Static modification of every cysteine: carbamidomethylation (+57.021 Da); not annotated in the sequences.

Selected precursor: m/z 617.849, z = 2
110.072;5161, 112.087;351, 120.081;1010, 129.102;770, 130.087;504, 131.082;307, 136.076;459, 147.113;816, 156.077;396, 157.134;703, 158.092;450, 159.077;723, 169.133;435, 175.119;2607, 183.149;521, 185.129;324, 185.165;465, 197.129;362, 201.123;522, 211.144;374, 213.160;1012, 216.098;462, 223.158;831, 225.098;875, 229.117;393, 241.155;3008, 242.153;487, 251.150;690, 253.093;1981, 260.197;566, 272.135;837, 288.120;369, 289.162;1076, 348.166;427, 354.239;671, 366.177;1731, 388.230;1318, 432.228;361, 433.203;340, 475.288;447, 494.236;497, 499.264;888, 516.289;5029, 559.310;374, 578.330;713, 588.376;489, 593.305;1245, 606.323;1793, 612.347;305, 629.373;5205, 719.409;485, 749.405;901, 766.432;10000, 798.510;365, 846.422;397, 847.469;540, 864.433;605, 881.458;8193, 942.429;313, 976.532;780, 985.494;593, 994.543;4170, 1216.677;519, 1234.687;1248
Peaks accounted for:
* 112.087 = immonium R-NH3
* 136.076 = immonium Y
* 158.092 = y1-NH3
* 175.119 = y1
* 272.135 = y2-NH3
* 289.162 = y2
* 499.264 = y4-NH3
* 516.289 = y4
* 578.330 = a5
* 606.323 = b5
* 612.347 = y5-NH3
* 629.373 = y5
* 719.409 = b6
* 1234.687 = parent
Peptide matches:
#1 LYKNSLNLNR - good, 90%
Modifications: none | Elemental formula: C54H91N17O16 | Calculated mass: 1233.6830 Da | Share of listed intensity explained: 27% | Backbone bonds with an ion: 4 of 9 | Neutral mass: 1233.683 Da

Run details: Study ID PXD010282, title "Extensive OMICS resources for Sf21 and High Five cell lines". Species listed for the study: Spodoptera frugiperda and Trichoplusia ni. Experimental condition: strain: Sf21; material: cells; extract: tryptic peptides, high pH reversed-phase prefractionated; method: MaxQuant Andromeda peak list, HCD FTMS. The digestion used trypsin. Fragment m/z values are singly charged equivalents where a charge could be assigned, and as recorded otherwise.